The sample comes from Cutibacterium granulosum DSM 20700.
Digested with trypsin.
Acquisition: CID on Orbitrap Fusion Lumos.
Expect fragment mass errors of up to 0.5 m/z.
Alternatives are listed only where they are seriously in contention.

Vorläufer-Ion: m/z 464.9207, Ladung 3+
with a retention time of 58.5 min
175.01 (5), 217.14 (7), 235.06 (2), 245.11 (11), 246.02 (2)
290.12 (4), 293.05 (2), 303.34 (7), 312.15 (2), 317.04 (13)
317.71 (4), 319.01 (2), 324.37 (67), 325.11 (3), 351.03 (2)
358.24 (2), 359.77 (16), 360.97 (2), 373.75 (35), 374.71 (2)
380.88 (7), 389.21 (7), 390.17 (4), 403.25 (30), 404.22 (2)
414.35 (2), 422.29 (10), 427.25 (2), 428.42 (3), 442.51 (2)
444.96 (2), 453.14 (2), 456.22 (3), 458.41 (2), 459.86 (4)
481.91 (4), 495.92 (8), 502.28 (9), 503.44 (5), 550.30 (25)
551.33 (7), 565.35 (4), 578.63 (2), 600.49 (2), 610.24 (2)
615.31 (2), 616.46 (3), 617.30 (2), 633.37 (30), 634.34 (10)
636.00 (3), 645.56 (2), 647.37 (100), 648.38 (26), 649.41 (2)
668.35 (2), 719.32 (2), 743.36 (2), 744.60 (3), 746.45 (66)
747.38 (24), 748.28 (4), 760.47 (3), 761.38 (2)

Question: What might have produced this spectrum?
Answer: PGPHLMLPFIDR (prob. 0.99)

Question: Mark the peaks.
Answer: {"290.12": "y2", "403.25": "y3", "550.30": "y4", "647.37": "y5", "324.37": "y5 2+", "760.47": "y6", "380.88": "y6 2+", "389.21": "b4", "502.28": "b5", "633.37": "b6", "317.04": "b6 2+", "746.45": "b7", "373.75": "b7 2+", "422.29": "b8 2+", "495.92": "b9 2+", "615.31": "b6-H2O", "404.22": "y3 iso1", "551.33": "y4 iso1", "634.34": "b6 iso1", "747.38": "b7 iso1"}

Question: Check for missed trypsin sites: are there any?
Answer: None.